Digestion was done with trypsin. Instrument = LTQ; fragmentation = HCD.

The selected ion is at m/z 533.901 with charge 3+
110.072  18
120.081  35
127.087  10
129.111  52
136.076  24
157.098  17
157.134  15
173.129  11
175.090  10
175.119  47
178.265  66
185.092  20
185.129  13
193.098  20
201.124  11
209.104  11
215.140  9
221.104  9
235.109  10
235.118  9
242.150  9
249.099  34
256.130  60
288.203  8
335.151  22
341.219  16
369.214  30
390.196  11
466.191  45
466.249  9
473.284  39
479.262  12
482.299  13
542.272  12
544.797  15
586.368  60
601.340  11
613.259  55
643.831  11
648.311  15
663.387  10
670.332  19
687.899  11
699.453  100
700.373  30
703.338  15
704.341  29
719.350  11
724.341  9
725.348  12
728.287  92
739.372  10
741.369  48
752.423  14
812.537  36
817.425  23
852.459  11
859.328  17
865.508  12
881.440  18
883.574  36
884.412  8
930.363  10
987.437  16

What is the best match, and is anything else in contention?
{"GYAHLQAMDFMC(cam)R": "very strong, 99%"}

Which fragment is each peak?
110.072 Imm-H
120.081 Imm-F
136.076 Imm-Y
175.119 y1
193.098 a2
335.151 y2
466.191 y3
542.272 b5
613.259 y4
670.332 b6
724.341 b7-NH3
728.287 y5
741.369 b7
859.328 y6
930.363 y7
987.437 b9